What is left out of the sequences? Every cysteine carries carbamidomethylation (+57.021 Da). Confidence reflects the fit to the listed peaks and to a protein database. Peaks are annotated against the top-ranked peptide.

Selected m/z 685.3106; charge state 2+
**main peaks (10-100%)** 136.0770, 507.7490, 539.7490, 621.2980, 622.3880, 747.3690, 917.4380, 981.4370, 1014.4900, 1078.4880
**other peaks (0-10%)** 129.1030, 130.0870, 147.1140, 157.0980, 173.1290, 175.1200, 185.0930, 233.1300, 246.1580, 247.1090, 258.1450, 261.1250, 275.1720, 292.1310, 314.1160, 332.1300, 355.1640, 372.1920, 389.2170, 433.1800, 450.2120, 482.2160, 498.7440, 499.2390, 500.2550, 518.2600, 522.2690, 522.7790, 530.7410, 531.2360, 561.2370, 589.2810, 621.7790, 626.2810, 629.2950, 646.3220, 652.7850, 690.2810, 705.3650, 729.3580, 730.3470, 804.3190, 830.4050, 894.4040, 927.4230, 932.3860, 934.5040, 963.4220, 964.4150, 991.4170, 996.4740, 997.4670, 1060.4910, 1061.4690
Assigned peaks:
147.1140  y(1)
275.1720  y(2)
389.2170  y(3)
518.2600  y(4)
646.3220  y(5)
747.3690  y(6)
894.4040  y(7)
981.4370  y(8)
1078.4880  y(9)
539.7490  y(9)(2+)
292.1310  b(3)
129.1030  y(1)-H2O
130.0870  y(1)-NH3
258.1450  y(2)-NH3
372.1920  y(3)-NH3
500.2550  y(4)-H2O
629.2950  y(5)-NH3
729.3580  y(6)-H2O
730.3470  y(6)-NH3
830.4050  y(7)-CH4SO
917.4380  y(8)-CH4SO
963.4220  y(8)-H2O
964.4150  y(8)-NH3
482.2160  y(8)-H2O(2+)
1014.4900  y(9)-CH4SO
1061.4690  y(9)-NH3
507.7490  y(9)-CH4SO(2+)
530.7410  y(9)-H2O(2+)
531.2360  y(9)-NH3(2+)
157.0980  int(PS-CO)
185.0930  int(PS)
233.1300  int(YP-CO)
261.1250  int(YP)
332.1300  int(PSM[Oxidation])
433.1800  int(PSM[Oxidation]T)
561.2370  int(PSM[Oxidation]TQ)
690.2810  int(PSM[Oxidation]TQE)
136.0770  Y immonium
Peptide call: GAYPSM[Oxidation]TQENQK (prob. 99%)
Modifications: oxidation on M6
Monoisotopic mass: 1368.5980 Da
Mass error: +6.3 ppm
Matched intensity: 79%
Bonds covered: 9 of 11
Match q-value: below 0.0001
Measured neutral mass: 1368.607 Da
Residues the ladder does not order: G1-Y3

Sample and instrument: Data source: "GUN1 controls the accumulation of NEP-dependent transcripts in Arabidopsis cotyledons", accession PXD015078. Organism(s): Arabidopsis thaliana. The proteins were cleaved with trypsin. The mass spectrometer was Q Exactive.